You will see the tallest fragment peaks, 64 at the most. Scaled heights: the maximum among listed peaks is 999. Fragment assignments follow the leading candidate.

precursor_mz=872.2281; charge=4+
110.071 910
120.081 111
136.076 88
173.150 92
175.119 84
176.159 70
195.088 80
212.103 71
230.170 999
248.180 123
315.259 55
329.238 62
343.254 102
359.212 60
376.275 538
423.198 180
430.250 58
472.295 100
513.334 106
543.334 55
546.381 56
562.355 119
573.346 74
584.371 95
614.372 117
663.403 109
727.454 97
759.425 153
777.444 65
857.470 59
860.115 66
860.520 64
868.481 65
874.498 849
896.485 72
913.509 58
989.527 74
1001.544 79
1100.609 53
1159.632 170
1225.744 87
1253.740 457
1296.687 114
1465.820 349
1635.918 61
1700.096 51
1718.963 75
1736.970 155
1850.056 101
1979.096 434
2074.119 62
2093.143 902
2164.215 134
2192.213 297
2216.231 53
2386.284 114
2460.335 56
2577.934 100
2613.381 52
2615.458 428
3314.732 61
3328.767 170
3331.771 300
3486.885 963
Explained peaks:
  376.275 y1
  359.212 b1
  430.250 b2
  543.334 b3
  614.372 b4
  727.454 b5
  989.527 b13^2
  110.071 Imm-H
  120.081 Imm-F
  230.170 intact tag
Candidate peptides: {"[TMT6plex]-EAIAIFMEHSFK[TMT6plex]DENQEFQK[TMT6plex]K[TMT6plex]": "90%"}
PTMs: a TMT 6/10/11-plex tag on the N-terminus, a TMT 6/10/11-plex tag on K12, a TMT 6/10/11-plex tag on K20 and a TMT 6/10/11-plex tag on K21 | Chemical formula: C147[13C]16H253N33[15N]4O44S | Theoretical neutral mass: 3484.8836 Da | Mass error: -0.1 ppm | Cleavages seen: 7 of 20 | Taxon: Homo sapiens | Observed mass: 3484.883 Da | Residues whose order the peaks leave open: F6-D13, E14-K20

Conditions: The sample derives from Homo sapiens. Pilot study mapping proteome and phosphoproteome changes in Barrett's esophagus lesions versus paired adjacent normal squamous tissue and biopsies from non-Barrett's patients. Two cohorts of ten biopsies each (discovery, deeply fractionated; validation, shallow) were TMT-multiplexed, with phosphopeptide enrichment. Sample conditions: material: esophageal biopsy; multiplexed: Barrett's esophagus, paired adjacent normal and non-Barrett's control biopsies. Proteins were proteolysed with trypsin. Spectra were acquired on Q Exactive HF-X. The peak lists were processed by MaxQuant, which moves fragments of known charge to their 1+ m/z.